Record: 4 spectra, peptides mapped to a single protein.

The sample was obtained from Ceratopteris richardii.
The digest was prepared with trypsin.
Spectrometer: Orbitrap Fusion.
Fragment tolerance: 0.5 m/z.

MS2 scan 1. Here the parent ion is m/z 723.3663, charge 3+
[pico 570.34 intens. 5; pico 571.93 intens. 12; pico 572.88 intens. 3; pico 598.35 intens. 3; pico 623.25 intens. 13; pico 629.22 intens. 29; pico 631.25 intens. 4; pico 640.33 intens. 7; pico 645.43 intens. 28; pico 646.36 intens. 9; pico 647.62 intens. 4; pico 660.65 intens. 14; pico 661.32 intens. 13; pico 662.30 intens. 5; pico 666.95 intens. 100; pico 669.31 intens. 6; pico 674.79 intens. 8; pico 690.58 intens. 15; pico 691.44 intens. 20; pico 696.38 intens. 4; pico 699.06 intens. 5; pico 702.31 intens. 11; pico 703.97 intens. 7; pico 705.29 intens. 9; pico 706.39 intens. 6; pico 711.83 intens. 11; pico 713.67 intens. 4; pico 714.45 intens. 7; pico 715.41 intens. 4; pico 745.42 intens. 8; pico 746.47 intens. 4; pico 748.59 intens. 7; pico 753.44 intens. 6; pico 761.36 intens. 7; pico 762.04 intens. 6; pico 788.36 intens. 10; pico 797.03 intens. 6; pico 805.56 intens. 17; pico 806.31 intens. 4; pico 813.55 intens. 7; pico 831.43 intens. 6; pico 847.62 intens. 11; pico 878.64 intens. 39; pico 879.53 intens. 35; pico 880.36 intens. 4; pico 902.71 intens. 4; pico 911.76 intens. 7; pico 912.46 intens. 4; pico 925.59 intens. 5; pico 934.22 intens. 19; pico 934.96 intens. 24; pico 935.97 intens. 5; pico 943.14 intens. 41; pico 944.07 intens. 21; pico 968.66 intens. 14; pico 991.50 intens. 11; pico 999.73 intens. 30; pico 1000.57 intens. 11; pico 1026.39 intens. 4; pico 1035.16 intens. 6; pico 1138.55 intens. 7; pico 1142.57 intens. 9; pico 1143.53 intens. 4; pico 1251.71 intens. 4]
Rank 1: VAIQM(ox)NDTHPTLSVPELMR, confident
Matched peaks:
y5 645.43
y7 831.43
y10 1142.57
y10^2 571.93
y11^2 640.33
y13^2 748.59
y14^2 805.56
y15^2 878.64
y16^2 943.14
y16^3 629.22
y17^2 999.73
y17^3 666.95
y18^2 1035.16
b7 788.36
b12^2 669.31
y18^3 or y12^2 690.58
y5 iso1 646.36
y10 iso1 1143.53

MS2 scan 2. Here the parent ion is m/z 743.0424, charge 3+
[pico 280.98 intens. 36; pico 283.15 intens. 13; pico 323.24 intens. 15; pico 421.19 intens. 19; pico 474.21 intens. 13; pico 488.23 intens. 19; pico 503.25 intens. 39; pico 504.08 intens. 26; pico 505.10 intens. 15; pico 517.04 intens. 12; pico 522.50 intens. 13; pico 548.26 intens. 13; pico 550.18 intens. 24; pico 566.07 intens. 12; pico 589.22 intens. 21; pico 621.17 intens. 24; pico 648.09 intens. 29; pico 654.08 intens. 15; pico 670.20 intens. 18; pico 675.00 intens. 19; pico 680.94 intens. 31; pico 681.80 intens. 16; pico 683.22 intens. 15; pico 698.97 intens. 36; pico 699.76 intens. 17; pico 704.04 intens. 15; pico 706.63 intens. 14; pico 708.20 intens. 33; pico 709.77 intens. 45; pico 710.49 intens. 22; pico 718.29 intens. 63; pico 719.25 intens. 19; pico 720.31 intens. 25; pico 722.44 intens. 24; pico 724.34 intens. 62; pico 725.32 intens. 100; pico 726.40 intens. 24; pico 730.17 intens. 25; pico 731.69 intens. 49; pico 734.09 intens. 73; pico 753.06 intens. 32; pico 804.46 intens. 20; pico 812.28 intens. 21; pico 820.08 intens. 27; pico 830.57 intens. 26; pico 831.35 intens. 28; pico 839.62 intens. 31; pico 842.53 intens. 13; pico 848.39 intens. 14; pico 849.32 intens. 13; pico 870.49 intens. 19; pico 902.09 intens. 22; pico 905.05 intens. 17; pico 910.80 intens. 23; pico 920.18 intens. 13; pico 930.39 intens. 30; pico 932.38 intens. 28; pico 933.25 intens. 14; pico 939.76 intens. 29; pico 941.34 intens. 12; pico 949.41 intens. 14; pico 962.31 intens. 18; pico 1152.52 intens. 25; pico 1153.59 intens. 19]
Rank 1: DAYAEALNNLGYTLETVIEK, confident
Matched peaks:
y4 488.23
y5 589.22
y6 718.29
y7 831.35
y8 932.38
y9^2 548.26
y10 1152.52
y15^2 839.62
b4 421.19
b5 550.18
b6 621.17
b7 734.09
b8 848.39
b9 962.31
b12^2 648.09
b13^2 698.97
b16^2 870.49
b17-H2O^2 910.80
y6 iso1 719.25
y8 iso1 933.25
y10 iso1 1153.59

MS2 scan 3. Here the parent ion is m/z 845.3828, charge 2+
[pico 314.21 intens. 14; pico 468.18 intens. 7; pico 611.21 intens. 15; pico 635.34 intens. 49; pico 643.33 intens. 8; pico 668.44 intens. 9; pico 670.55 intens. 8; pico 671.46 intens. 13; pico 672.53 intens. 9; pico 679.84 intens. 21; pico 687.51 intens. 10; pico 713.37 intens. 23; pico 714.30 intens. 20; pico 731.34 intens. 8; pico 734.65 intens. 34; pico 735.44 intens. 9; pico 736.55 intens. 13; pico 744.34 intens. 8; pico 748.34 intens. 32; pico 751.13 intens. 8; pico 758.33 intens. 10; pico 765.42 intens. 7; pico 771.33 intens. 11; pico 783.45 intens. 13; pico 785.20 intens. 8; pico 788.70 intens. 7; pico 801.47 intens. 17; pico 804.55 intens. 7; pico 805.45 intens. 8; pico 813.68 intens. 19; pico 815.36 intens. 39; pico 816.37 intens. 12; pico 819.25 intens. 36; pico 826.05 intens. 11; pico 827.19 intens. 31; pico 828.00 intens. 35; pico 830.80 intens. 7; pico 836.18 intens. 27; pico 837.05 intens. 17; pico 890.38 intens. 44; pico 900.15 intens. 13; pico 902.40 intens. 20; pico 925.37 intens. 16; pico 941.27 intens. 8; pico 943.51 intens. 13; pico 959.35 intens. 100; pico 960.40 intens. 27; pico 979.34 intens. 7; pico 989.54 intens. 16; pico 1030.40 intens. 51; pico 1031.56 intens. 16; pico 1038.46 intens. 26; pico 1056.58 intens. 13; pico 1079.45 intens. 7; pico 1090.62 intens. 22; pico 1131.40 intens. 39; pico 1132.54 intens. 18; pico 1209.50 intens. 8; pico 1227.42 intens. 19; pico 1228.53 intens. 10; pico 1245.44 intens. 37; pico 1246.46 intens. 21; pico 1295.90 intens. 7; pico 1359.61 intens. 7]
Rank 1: MSILNTAGSGM(ox)FSSDR, confident
Matched peaks:
y5 611.21
y6 758.33
y7 815.36
y8 902.40
y9 959.35
y10 1030.40
y11 1131.40
y12 1245.44
y13^2 679.84
y14^2 736.55
b7 731.34
b11 1079.45
y9-H2O 941.27
b3-H2O 314.21
b6-NH3 643.33
b7-H2O 713.37
b8-NH3 771.33
b12-NH3 1209.50
parent-H2O^2 836.18
y7 iso1 816.37
y9 iso1 960.40
y10 iso1 1031.56
y11 iso1 1132.54
y12 iso1 1246.46

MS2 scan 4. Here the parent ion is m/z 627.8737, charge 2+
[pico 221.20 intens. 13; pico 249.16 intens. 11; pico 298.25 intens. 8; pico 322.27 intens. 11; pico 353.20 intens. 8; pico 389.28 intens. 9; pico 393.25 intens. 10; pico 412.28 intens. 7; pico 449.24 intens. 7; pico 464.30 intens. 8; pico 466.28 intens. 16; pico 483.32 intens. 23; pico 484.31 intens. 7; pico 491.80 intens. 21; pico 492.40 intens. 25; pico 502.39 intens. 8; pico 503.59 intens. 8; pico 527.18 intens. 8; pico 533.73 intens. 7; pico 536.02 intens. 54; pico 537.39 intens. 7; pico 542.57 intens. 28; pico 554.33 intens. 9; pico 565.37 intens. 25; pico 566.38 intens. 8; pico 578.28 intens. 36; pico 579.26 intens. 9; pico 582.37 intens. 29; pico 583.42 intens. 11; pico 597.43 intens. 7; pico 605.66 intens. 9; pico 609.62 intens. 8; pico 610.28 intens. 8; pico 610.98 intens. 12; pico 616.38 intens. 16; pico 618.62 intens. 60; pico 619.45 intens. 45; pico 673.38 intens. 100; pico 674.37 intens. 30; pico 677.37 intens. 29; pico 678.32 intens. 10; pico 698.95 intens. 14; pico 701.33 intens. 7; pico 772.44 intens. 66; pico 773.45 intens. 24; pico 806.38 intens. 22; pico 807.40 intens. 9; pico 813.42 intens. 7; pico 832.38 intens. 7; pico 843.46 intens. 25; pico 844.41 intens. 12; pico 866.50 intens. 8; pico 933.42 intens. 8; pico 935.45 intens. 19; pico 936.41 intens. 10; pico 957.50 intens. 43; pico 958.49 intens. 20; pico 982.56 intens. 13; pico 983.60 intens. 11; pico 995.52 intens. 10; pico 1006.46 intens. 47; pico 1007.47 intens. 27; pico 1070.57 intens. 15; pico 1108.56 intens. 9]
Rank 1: ALLNAVGNLELK, confident
Matched peaks:
y3 389.28
y4 502.39
y5 616.38
y6 673.38
y7 772.44
y8 843.46
y9 957.50
y10 1070.57
y10^2 536.02
b3 298.25
b4 412.28
b5 483.32
b6 582.37
b9 866.50
b10 995.52
b11 1108.56
b5-NH3 466.28
b6-NH3 565.37
a6 554.33
parent-H2O^2 618.62
b6-NH3 iso1 566.38
b6 iso1 583.42
y6 iso1 674.37
y7 iso1 773.45
y8 iso1 844.41
y9 iso1 958.49

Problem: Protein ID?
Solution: Alpha-1,4 glucan phosphorylase (KP509_11G073600, A0A8T2TR40).

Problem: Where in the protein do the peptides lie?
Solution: ALLNAVGNLELK (167-178), DAYAEALNNLGYTLETVIEK (179-198), VAIQMNDTHPTLSVPELMR (403-421), MSILNTAGSGMFSSDR (931-946).

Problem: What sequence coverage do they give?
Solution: Covered: 67 of 964 residues = 7%.